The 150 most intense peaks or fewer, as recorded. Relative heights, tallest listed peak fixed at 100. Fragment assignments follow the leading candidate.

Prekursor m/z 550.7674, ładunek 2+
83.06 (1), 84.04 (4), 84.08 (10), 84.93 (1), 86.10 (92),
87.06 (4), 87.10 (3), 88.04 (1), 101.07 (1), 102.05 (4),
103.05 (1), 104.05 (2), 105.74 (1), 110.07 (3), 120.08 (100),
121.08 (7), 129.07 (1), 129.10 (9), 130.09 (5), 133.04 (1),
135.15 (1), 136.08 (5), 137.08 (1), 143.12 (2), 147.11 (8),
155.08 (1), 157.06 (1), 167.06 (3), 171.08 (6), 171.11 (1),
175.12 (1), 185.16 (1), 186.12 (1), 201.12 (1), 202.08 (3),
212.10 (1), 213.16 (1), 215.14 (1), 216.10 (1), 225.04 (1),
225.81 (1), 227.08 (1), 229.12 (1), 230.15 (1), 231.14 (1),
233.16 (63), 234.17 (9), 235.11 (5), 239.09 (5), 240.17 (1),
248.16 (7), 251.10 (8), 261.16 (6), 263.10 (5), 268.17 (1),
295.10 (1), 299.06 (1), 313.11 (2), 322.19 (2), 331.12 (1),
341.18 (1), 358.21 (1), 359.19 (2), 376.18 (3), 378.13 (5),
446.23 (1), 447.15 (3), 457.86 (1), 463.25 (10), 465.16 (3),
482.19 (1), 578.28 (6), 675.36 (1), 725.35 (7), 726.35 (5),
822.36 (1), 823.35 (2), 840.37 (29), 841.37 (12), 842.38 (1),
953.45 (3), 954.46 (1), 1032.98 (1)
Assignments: y1 +K = 147.11, y2 +T = 248.16, y4 +SQ = 463.25, y5 +D = 578.28, y6 +F = 725.35, y7 +D = 840.37, y8 +I = 953.45, b2 +FI = 261.16, b3 +D = 376.18, y1-H2O = 129.10, y1-NH3 = 130.09, y2-H2O = 230.15, y3-H2O = 358.21, y3-NH3 = 359.19, y4-NH3 = 446.23, y7-H2O = 822.36, y7-NH3 = 823.35, a2 = 233.16, internal ID-CO = 201.12, internal SQ = 216.10, internal ID = 229.12, internal DF-CO = 235.11, internal DF = 263.10, internal DSQ-H2O = 313.11, internal DSQ = 331.12, internal DFD = 378.13, internal DFDS = 465.16, immonium Q-NH3 = 84.04, immonium K-NH3 = 84.08, immonium L/I = 86.10, immonium D = 88.04, immonium Q = 101.07, immonium F = 120.08, immonium L/I iso1 = 87.10, immonium F iso1 = 121.08, a2 iso1 = 234.17, y7 iso1 = 841.37, y7 iso2 = 842.38, y8 iso1 = 954.46
Best match: FIDFDSQTK - 0.99
Molecular formula: C50H73N11O17
Calculated monoisotopic mass: 1099.5186 Da
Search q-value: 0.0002
Measured neutral mass: 1099.520 Da
Order taken from the database: S6-Q7

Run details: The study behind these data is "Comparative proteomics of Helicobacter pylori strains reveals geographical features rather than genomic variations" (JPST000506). The sample: organism: Helicobacter pylori. Digested with trypsin.